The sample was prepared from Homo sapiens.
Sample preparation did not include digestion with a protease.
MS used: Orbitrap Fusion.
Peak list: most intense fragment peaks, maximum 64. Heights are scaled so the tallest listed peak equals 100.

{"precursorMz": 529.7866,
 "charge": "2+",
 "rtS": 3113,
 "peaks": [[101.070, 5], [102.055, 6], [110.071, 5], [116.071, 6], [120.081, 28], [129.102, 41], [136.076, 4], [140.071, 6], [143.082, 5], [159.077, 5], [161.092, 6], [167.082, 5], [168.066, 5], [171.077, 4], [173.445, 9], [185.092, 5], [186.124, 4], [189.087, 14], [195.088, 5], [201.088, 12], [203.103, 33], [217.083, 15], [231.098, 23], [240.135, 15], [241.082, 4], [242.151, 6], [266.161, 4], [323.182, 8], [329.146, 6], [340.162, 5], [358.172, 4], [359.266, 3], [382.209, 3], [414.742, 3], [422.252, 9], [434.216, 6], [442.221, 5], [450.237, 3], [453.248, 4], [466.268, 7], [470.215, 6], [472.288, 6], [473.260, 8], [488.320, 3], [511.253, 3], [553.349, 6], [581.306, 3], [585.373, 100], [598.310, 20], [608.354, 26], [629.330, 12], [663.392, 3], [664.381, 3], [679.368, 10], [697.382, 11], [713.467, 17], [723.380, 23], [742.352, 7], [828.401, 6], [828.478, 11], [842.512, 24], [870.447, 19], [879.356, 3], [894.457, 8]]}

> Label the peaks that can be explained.
359.266 = y3 +KVI | 553.349 = y5 +GH | 828.478 = y7 +FQ | 414.742 = y7++ | 231.098 = b2 +TE | 828.401 = b7 | 664.381 = y6-NH3 | 203.103 = a2 | 101.070 = immonium Q | 102.055 = immonium E | 110.071 = immonium H | 120.081 = immonium F

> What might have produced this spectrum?
TEFQGHKVI
Reliability: confident, 99%
Alternative assignments: nothing close

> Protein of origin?
Zinc finger and BTB domain-containing protein 6 (ZBTB6, Q15916), residues 42 to 50.